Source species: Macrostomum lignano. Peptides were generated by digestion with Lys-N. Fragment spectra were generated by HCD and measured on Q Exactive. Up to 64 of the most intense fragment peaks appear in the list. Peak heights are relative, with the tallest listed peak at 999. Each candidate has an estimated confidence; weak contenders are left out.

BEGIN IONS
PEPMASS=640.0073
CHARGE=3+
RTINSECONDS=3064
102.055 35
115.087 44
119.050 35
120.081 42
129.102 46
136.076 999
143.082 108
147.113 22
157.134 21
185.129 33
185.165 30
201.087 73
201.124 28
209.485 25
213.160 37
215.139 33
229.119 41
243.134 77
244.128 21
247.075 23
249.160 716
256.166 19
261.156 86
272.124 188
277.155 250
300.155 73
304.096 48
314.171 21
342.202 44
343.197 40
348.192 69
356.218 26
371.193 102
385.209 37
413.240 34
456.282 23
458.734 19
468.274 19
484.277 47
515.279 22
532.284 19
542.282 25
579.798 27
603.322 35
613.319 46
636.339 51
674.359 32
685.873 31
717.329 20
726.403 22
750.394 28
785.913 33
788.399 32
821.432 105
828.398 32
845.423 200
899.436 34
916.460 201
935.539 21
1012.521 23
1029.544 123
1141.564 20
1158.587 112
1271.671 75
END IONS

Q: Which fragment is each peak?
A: {"y1 +K": 147.11, "y2 +N": 261.16, "y4 +RD": 532.28, "y5 +A": 603.32, "y6 +A": 674.36, "y7 +N": 788.40, "y8 +G": 845.42, "y9 +A": 916.46, "y9 2+": 458.73, "y10 +L": 1029.54, "y10 2+": 515.28, "y11 +E": 1158.59, "y11 2+": 579.80, "y12 +L": 1271.67, "y12 2+": 636.34, "y13 2+ +V": 685.87, "y14 2+ +E": 750.39, "y15 2+ +A": 785.91, "y16 2+ +A": 821.43, "b2 +YL": 277.16, "b3 +A": 348.19, "y1-H2O": 129.10, "y2-NH3": 244.13, "y8-NH3": 828.40, "y9-NH3": 899.44, "y10-NH3": 1012.52, "y11-NH3": 1141.56, "a2": 249.16, "AA-CO internal": 115.09, "AA internal": 143.08, "LA-CO internal": 157.13, "LA internal": 185.13, "VL-CO internal": 185.17, "AE internal": 201.09, "EV-CO internal": 201.12, "VL internal": 213.16, "LE-CO internal": 215.14, "EV internal": 229.12, "LE internal": 243.13, "LAA internal": 256.17, "AAE internal": 272.12, "AEV internal": 300.16, "ELA internal": 314.17, "EVL internal": 342.20, "LEL internal": 356.22, "AAEV internal": 371.19, "LAAE internal": 385.21, "AEVL internal": 413.24, "imm(E)": 102.06, "imm(Y)": 136.08}

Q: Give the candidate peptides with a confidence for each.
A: YLAAEVLELAGNAARDNK
Probability correct: 0.99

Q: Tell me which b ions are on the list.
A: b2 and b3.

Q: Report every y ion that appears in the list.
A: y1, y2, y4, y5, y6, y7, y8, y9, y10, y11, y12, y13, y14, y15 and y16.